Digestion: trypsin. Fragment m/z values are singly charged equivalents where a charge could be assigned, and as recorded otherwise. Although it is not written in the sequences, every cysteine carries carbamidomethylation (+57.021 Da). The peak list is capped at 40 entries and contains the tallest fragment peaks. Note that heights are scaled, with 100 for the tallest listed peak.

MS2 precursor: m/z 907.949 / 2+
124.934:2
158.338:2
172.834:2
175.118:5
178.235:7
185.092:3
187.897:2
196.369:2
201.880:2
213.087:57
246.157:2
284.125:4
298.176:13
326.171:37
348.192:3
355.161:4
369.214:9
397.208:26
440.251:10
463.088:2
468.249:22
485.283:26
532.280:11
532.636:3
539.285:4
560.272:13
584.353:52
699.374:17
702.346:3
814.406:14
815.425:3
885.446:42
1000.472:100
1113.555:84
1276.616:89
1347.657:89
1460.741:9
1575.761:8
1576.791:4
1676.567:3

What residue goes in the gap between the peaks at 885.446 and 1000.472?
Gap 115.026: aspartate (D), residue mass 115.027.

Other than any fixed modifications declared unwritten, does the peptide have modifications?
No, none.

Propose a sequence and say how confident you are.
AAPDIAYIDADDVPAAAR 99%

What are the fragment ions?
y1 175.118
internal-PD-CO 185.092
internal-PD 213.087
y2 246.157
internal-APD 284.125
internal-PDI 326.171
internal-IAY 348.192
b4 355.161
internal-APDI 397.208
a5 440.251
b5 468.249
y5 485.283
b6 539.285
internal-PDIAY 560.272
y6 584.353
y7 699.374
b7 702.346
y8 814.406
b8 815.425
y9 885.446
y10 1000.472
y11 1113.555
y12 1276.616
y13 1347.657
y14 1460.741
y15 1575.761

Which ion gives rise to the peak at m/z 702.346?
The ion at m/z 702.346 is b7, corresponding to the first 7 residues (AAPDIAY), charge 1+.

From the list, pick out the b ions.
b4, b5, b6, b7 and b8.

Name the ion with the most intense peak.
Ion: y10. m/z: 1000.472. Corresponds to the last 10 residues (DADDVPAAAR), charge 1+.